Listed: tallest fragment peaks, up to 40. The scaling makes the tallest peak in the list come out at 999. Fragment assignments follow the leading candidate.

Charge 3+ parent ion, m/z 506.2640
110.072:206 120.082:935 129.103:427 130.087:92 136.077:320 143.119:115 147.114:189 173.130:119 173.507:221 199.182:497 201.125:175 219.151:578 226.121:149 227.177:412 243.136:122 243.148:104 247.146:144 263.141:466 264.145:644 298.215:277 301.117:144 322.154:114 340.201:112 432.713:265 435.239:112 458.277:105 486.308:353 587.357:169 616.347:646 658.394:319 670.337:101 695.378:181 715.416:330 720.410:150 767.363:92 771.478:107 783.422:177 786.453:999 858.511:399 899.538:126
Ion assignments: 110.072 is H immonium; 136.077 is Y immonium; 243.136 is y2-H2O; 247.146 is y4-H2O^2+; 695.378 is y6
Candidate peptides:
#1 INKYESSPSHIEL: 60%
#2 other: 40%
Observed mass: 1515.770 Da

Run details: Sample source (organism): Saccharomyces cerevisiae. Yeast OrthoRep populations carrying the Arabidopsis methionine synthases AtMS1 or AtMS2 were continuously evolved under rising selenomethionine in methionine-free medium. Label-free untargeted proteomics compared evolved with unevolved (starter) populations of each enzyme to assess target enzyme abundance and host methionine metabolic adaptation. Proteolytic enzyme: trypsin. Peptide fragmentation: HCD.